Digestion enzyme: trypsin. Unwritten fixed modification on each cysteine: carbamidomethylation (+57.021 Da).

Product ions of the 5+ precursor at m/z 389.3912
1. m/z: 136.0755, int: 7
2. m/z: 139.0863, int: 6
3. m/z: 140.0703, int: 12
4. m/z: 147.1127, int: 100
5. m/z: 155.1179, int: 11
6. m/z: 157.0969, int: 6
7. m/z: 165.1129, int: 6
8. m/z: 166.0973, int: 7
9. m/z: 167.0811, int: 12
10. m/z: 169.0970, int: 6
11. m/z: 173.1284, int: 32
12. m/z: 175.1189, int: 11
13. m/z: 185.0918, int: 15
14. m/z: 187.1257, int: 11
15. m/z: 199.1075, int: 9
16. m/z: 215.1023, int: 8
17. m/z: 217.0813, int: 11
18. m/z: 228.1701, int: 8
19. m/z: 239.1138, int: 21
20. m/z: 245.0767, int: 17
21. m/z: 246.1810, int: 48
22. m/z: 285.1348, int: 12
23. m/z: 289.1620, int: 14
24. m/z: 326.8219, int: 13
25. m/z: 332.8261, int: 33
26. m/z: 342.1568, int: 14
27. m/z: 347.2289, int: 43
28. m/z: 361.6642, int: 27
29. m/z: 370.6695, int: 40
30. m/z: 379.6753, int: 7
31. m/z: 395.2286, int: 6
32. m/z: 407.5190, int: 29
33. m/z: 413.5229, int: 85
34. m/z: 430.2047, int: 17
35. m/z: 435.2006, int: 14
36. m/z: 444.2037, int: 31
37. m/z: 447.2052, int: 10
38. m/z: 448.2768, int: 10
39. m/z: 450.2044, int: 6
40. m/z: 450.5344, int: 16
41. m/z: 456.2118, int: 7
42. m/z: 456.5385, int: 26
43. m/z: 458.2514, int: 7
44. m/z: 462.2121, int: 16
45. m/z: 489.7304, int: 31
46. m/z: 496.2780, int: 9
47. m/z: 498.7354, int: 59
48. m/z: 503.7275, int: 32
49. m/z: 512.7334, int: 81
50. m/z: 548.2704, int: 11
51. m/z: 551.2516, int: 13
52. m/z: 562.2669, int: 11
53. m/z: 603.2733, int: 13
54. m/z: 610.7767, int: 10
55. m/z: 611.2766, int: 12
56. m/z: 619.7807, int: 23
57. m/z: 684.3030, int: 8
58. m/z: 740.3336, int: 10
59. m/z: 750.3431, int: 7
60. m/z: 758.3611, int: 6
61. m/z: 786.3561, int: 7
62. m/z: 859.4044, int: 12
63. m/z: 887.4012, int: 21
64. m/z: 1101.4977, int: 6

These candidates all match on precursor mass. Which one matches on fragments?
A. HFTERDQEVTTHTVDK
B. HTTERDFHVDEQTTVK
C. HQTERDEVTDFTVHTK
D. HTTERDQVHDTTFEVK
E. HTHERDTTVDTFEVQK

Candidate B, HTTERDFHVDEQTTVK.

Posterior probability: 0.99
Fragment annotation: 147.1127 is y1 | 165.1129 is y3-H2O(2+) | 215.1023 is int VD | 217.0813 is int DE-CO | 228.1701 is y2-H2O | 239.1138 is b2 | 245.0767 is int DE | 246.1810 is y2 | 285.1348 is int FH | 342.1568 is b8(3+) | 347.2289 is y3 | 361.6642 is b6-H2O(2+) | 370.6695 is b6(2+) | 413.5229 is b10(3+) | 435.2006 is b7-H2O(2+) | 444.2037 is b7(2+) | 448.2768 is y4 | 456.5385 is b11(3+) | 503.7275 is b8-H2O(2+) | 512.7334 is b8(2+) | 562.2669 is b9(2+) | 610.7767 is b10-H2O(2+) | 611.2766 is b10-H2O(2+)+i | 619.7807 is b10(2+) | 684.3030 is b11(2+) | 740.3336 is b6 | 859.4044 is a7 | 887.4012 is b7